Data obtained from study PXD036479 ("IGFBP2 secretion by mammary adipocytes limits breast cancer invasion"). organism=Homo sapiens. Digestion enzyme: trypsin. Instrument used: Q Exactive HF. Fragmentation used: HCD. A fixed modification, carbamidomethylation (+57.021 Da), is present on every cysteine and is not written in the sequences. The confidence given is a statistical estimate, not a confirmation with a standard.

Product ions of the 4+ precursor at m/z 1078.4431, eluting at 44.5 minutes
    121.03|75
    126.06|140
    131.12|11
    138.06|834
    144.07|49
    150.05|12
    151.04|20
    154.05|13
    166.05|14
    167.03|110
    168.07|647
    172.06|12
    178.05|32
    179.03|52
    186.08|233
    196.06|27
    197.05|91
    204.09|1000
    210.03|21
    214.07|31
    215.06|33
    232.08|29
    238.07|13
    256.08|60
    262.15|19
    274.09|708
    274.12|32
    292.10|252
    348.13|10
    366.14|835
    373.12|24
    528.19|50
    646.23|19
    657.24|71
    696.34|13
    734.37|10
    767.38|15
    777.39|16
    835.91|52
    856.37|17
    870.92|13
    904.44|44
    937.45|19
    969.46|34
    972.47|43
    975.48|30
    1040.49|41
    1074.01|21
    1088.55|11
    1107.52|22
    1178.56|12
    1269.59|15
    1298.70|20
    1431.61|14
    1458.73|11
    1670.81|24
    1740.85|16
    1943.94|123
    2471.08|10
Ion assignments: 138.06 (ox HexNAc fragment), 144.07 (ox HexNAc fragment), 168.07 (ox HexNAc-2H2O), 186.08 (ox HexNAc-H2O), 204.09 (ox HexNAc), 262.15 (y2), 274.09 (ox NeuAc-H2O), 274.12 (b2), 292.10 (ox NeuAc), 366.14 (ox HexHexNAc), 373.12 (int CPD), 528.19 (ox Hex2HexNAc), 646.23 (b5), 657.24 (ox HexHexNAcNeuAc), 696.34 (int PDCPLL), 734.37 (y13++), 856.37 (b7), 870.92 (Y0++), 969.46 (b8), 972.47 (Y1++), 1040.49 (b9), 1074.01 (Y2++), 1740.85 (Y0), 1943.94 (Y1)
Candidates:
  LCPDCPLLAPLN[Glycan:HexNAc5Hex6NeuAc2]DSR [fairly high, 90%]
Modifications: an N-glycan of composition HexNAc5Hex6NeuAc2 on N12; Molecular formula: C171H280N28O95S2; Error: +1.2 ppm; Backbone bonds with an ion: 6 of 14; Species: Bos taurus; Residues whose order the peaks leave open: L1-C2, P3-C5, P6-L7, P10-D13, S14-R15